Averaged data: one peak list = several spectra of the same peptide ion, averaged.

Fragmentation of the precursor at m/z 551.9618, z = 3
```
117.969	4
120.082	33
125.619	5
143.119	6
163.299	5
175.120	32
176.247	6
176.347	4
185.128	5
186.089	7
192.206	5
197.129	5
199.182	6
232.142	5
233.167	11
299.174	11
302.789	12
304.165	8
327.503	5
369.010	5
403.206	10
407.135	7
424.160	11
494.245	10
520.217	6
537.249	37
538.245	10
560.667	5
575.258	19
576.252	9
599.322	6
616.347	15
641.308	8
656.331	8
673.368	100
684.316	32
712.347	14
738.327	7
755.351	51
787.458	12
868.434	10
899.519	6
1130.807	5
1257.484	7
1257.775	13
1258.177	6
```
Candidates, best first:
#1 [Carbamyl]-HQDLFAILGQLAER	0.99
Cleavages seen: 9 of 13
From protein: Metalloprotease TldD (tldD, P0AGG8)
Position in protein: 18-31
Organism: Escherichia coli
Explained peaks: y1 at 175.12, y2 at 304.17, y5 at 616.35, y6 at 673.37, b3 at 424.16, b4 at 537.25, b5 at 684.32, b6 at 755.35, b7 at 868.43, y5-NH3 at 599.32, b3-NH3 at 407.14, b4-NH3 at 520.22, b6-NH3 at 738.33, int. AI at 185.13, int. GQ at 186.09, int. LGQ at 299.17, immonium F at 120.08, b4 13C at 538.25

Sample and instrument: Taxonomy: Escherichia coli. Frag. method: HCD.